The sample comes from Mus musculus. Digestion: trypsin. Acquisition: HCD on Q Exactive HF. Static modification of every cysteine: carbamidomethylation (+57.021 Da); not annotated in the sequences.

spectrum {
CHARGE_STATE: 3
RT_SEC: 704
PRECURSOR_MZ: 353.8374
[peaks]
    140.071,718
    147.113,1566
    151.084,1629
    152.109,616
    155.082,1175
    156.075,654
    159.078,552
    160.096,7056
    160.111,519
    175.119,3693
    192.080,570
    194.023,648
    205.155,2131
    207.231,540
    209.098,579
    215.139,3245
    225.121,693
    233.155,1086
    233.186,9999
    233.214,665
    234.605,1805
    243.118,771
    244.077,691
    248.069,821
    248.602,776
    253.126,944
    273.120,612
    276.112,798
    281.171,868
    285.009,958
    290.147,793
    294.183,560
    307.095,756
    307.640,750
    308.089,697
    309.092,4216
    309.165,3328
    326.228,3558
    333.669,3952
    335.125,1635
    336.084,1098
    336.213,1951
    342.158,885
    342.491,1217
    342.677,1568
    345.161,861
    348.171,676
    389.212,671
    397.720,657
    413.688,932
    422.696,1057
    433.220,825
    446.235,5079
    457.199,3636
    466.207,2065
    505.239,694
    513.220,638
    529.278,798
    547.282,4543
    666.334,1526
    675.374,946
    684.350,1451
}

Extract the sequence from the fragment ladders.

Precursor neutral mass is 1058.490 Da (m/z 353.8374, charge state 3+).

y fragments, read from the C-terminus, starting with one water and one proton (19.018):
y1 175.119: +156.101 = R
y2 290.147: +115.028 = D
y3 389.212: +99.065 = V
y4 446.235: +57.023 = G
y5 547.282: +101.047 = T
y6 684.350: +137.068 = H
Remaining mass between the last y ion and MH+: 375.15 = a gap, left open

Partial sequence: <gap 375.15>HTGVDR.

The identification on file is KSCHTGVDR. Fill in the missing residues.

375.15 = KSC[Carbamidomethyl] (calculated 375.158)
Total: 1058.493 Da calculated, 1058.490 Da from the precursor.

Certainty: 99%
Matched peaks: y1 at 175.119, b4-NH3++ at 248.602, y2-NH3 at 273.120, y2 at 290.147, b5++ at 307.640, y6-H2O++ at 333.669, y6++ at 342.677, a3 at 348.171, y3 at 389.212, y7-H2O++ at 413.688, y7++ at 422.696, y4 at 446.235, y8-H2O++ at 457.199, y8++ at 466.207, b4 at 513.220, y5-H2O at 529.278, y5 at 547.282, y6-H2O at 666.334, y6 at 684.350